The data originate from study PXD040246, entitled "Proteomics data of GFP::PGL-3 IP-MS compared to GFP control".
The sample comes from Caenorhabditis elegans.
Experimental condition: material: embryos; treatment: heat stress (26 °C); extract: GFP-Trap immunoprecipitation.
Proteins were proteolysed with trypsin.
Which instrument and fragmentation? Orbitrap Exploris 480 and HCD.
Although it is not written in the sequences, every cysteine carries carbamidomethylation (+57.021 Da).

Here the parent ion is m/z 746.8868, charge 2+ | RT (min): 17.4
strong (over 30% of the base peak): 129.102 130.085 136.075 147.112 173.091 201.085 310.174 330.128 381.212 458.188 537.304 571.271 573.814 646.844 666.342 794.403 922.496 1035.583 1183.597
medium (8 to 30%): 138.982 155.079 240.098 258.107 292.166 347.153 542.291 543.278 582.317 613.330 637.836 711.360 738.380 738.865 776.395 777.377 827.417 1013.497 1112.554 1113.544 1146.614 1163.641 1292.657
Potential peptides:
- AEEQLKQEGVAYK - 0.99
Modified residues: none
Calculated monoisotopic mass: 1491.7569 Da
Cleavages seen: 12 of 12
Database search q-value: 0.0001
Observed mass: 1491.759 Da
Stretches of unproven order: none
Interpreted peaks:
147.112,y1 +K
310.174,y2 +Y
381.212,y3 +A
537.304,y5 +GV
666.342,y6 +E
794.403,y7 +Q
922.496,y8 +K
1035.583,y9 +L
1163.641,y10 +Q
582.317,y10(2+)
646.844,y11(2+) +E
711.360,y12(2+) +E
201.085,b2 +AE
330.128,b3 +E
458.188,b4 +Q
571.271,b5 +L
827.417,b7 +KQ
1013.497,b9 +EG
1112.554,b10 +V
1183.597,b11 +A
129.102,y1-H2O
130.085,y1-NH3
292.166,y2-H2O
776.395,y7-H2O
777.377,y7-NH3
1146.614,y10-NH3
573.814,y10-NH3(2+)
637.836,y11-H2O(2+)
173.091,a2
543.278,a5
738.380,p-NH3(2+)
240.098,int(EQ-H2O)
258.107,int(EQ)
136.075,immonium Y